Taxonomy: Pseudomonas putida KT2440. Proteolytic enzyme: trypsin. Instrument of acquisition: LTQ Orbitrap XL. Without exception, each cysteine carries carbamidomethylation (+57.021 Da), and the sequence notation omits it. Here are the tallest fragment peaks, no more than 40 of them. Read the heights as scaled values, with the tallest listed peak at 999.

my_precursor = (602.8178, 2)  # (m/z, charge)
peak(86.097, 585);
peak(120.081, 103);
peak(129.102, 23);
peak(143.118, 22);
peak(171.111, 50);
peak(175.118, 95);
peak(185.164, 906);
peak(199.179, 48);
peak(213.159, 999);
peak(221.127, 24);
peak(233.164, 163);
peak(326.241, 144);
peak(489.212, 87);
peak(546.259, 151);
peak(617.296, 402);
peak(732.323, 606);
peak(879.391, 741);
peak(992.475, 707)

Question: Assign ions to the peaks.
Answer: 213.159 b2 | 185.164 a2 | 879.391 y8 | 992.475 y9 | 732.323 y7 | 86.097 immonium L/I | 617.296 y6 | 546.259 y5 | 326.241 b3 | 120.081 immonium F | 175.118 y1

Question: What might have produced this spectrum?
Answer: VLLFDAANGER, confident, 99%

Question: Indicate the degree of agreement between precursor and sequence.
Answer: The theoretical m/z is 602.8197, which gives an error of -3.1 ppm.